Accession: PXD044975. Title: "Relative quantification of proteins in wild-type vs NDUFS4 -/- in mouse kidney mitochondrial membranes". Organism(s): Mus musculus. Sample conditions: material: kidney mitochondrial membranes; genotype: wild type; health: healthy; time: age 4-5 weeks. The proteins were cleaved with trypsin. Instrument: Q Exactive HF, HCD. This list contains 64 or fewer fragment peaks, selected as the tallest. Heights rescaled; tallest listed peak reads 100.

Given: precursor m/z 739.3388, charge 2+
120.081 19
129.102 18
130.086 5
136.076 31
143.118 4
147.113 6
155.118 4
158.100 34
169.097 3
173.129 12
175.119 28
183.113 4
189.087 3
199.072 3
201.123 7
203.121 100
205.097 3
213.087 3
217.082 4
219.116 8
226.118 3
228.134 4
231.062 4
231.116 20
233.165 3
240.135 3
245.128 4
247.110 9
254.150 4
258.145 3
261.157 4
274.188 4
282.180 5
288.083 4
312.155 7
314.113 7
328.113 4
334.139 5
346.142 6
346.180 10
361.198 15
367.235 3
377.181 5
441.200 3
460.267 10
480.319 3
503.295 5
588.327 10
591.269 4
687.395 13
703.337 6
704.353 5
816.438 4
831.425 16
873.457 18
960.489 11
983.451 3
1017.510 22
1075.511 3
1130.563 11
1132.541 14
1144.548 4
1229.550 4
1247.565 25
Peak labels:
175.119 y1
203.121 a2
228.134 internal VQ
231.062 internal DD
231.116 b2
288.083 internal DDG
346.142 b3
361.198 y2
460.267 y3
588.327 y4
687.395 y5
816.438 y6
873.457 y7
960.489 y8
1017.510 y9
1132.541 y10
1229.550 y11-H2O
1247.565 y11
Best candidate: MVDDGSGEVQVWR
Match confidence: confident
Runners-up: nothing close
Modifications: none | Molecular formula: C62H96N18O22S | Order taken from the database: M1-V2